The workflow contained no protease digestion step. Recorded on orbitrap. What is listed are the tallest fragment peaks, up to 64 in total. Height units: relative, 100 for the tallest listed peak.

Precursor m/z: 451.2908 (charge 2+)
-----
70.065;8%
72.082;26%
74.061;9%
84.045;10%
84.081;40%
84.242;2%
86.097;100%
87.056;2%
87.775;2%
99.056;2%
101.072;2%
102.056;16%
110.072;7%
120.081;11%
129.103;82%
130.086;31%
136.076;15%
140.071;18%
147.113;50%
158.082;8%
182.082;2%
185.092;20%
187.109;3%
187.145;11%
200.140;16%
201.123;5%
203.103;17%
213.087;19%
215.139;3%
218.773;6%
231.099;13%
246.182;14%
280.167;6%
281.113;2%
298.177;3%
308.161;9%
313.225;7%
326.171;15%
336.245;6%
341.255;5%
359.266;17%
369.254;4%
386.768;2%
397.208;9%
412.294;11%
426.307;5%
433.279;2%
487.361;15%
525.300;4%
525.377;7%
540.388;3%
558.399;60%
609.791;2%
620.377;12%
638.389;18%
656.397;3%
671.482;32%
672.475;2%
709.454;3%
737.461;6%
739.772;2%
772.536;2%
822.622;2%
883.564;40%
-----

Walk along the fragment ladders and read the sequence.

From precursor m/z 451.2908 and charge 2+, the neutral mass comes to 900.567 Da.

The y series is read from the C-terminus and starts from water plus a proton (19.018):
y1 147.113: +128.095 = K
y2 246.182: +99.069 = V
y3 359.266: +113.084 = L/I
y4 487.361: +128.095 = K
y5 558.399: +71.038 = A
y6 671.482: +113.083 = L/I
y7 772.536: +101.054 = T
From the last y ion to the intact peptide (MH+): 129.04 = E

Stepping through the b ions from the N-terminus, beginning from a proton (1.007):
b2 231.099: +230.092 = a gap that could be E + T, or M + V
b ion 656.397: +425.298 = a gap, not read here
Remaining mass between the last b ion and MH+ - H2O: 227.17 = a gap that could be K + V

The spectrum matches ETIAKLVK, whose calculated mass is 900.564 Da. The ladders do not distinguish L from I.

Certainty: 0.99
Fragment annotation:
72.082: V immonium
74.061: T immonium
84.045: E-H2O immonium
84.081: K-NH3 immonium
86.097: L/I immonium
102.056: a1
129.103: y1-H2O
130.086: y1-NH3
147.113: y1
187.145: TI-CO internal
200.140: AK internal
203.103: a2
213.087: b2-H2O
215.139: TI internal
231.099: b2
246.182: y2
313.225: IAK internal
326.171: b3-H2O
336.245: y6++
341.255: y3-H2O
359.266: y3
386.768: y7++
397.208: b4-H2O
412.294: AKLV internal
426.307: IAKL internal
487.361: y4
525.300: b5-H2O
558.399: y5
638.389: b6-H2O
656.397: b6
671.482: y6
737.461: b7-H2O
772.536: y7